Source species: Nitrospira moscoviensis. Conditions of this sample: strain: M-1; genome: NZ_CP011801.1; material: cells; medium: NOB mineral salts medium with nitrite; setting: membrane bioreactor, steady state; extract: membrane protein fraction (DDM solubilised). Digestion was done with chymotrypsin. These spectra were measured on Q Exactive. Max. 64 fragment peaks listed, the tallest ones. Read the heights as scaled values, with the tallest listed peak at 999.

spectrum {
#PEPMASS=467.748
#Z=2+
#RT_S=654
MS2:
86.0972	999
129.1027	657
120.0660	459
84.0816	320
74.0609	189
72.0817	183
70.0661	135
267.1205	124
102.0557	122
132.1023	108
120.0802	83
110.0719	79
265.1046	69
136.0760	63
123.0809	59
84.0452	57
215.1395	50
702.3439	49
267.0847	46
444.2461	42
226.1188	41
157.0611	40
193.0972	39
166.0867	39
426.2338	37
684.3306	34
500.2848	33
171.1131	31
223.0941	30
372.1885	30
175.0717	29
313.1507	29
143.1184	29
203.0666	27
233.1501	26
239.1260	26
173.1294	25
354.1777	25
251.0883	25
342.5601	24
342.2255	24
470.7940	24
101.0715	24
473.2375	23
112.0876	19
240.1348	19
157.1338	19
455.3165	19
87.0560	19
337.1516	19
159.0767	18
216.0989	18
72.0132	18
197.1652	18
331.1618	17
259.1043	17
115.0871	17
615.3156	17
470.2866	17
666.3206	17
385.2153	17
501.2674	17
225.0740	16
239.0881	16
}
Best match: SDKLGGGSLT 0.99
PTMs: none | Chemical formula: C38H67N11O16 | Theoretical neutral mass: 933.4767 Da | Explained intensity: 50% | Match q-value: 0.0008 | From protein: ATP synthase subunit alpha (atpA, A0A0K2G725) | Residues: 305-314 | Precursor neutral mass: 933.481 Da | Termini: one end was not made by the enzyme
Identified fragments: 86.0972 Imm-L/I; 120.0660 y1; 84.0816 Imm-K-NH3; 74.0609 Imm-T; 102.0557 y1-H2O; 215.1395 y2-H2O; 702.3439 b8; 444.2461 b4; 426.2338 b4-H2O; 684.3306 b8-H2O; 175.0717 a2; 313.1507 b3-H2O; 203.0666 b2; 233.1501 y2; 473.2375 y6-H2O; 331.1618 b3; 259.1043 internal-GGGS; 615.3156 b7; 501.2674 b5